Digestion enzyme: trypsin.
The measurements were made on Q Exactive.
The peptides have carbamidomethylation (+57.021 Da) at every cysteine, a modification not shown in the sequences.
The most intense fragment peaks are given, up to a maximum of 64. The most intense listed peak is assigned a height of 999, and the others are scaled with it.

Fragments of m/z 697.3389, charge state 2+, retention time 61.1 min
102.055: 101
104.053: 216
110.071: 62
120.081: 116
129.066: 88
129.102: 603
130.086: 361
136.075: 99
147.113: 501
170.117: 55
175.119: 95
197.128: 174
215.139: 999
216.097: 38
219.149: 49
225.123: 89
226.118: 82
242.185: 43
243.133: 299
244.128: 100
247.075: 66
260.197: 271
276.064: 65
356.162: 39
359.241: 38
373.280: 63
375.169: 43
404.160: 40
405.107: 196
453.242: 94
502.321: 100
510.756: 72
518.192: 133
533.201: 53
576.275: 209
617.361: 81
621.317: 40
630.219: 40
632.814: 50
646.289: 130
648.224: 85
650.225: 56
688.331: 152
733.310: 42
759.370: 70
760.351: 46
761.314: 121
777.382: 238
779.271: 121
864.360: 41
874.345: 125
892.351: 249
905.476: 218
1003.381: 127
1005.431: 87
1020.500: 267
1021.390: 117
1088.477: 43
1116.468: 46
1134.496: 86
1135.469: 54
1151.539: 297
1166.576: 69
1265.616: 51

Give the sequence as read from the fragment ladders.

At charge 2+, a precursor m/z of 697.3389 gives a neutral mass of 1392.663 Da.

From a start of water plus a proton (19.018), the y ions read from the C-terminal end:
y1 147.113: +128.095 = K
y2 260.197: +113.084 = L/I
y3 373.280: +113.083 = L/I
y4 502.321: +129.041 = E
y6 777.382: +275.061 = a gap that fits C(+57.02) + D (order open)
y7 905.476: +128.094 = K
y8 1020.500: +115.024 = D
y9 1151.539: +131.039 = M
Subtracting the last y ion from MH+: 242.13 = a gap that fits E + L/I, or K + N (order open)

Start at 1.007 (a proton) and follow the b series from the N-terminus:
b2 243.133: +242.126 = a gap that fits E + L/I, or K + N (order open)
b? 892.351: +649.218 = residues not identified by this step
b? 1021.390: +129.039 = E
Spacing between the final b ion and MH+ minus water: 354.27 = residues not identified by this step

Reading, N- to C-terminus: <gap 242.126>MDK<gap 275.061>ELLK (unresolved stretches are given as masses). L is written for L/I.

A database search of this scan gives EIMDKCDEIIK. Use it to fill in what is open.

Gap 242.126 -> EI (242.127)
Gap 275.061 -> C(+57.02)D (275.058)
Peptide mass: 1392.663 Da (calculated).

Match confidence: 99%
Peak annotations: 215.139 -> a2; 129.102 -> y1-H2O; 147.113 -> y1; 130.086 -> y1-NH3; 243.133 -> b2; 1151.539 -> y9; 260.197 -> y2; 1020.500 -> y8; 892.351 -> b7; 777.382 -> y6; 905.476 -> y7; 104.053 -> imm(M); 576.275 -> y9 2+; 405.107 -> int(CDE); 688.331 -> precursor-H2O 2+; 518.192 -> int(CDEI); 1003.381 -> b8-H2O; 874.345 -> b7-H2O; 1021.390 -> b8; 102.055 -> a1; 244.128 -> int(DK); 502.321 -> y4; 453.242 -> y7 2+; 225.123 -> b2-H2O; 510.756 -> y8 2+; 759.370 -> y6-H2O; 247.075 -> int(MD); 276.064 -> int(CD); 373.280 -> y3; 533.201 -> int(KCDE); 632.814 -> y10 2+; 760.351 -> y6-NH3; 1116.468 -> b9-H2O; 375.169 -> int(MDK); 242.185 -> y2-H2O; 864.360 -> a7; 404.160 -> int(DKC); 356.162 -> b3-H2O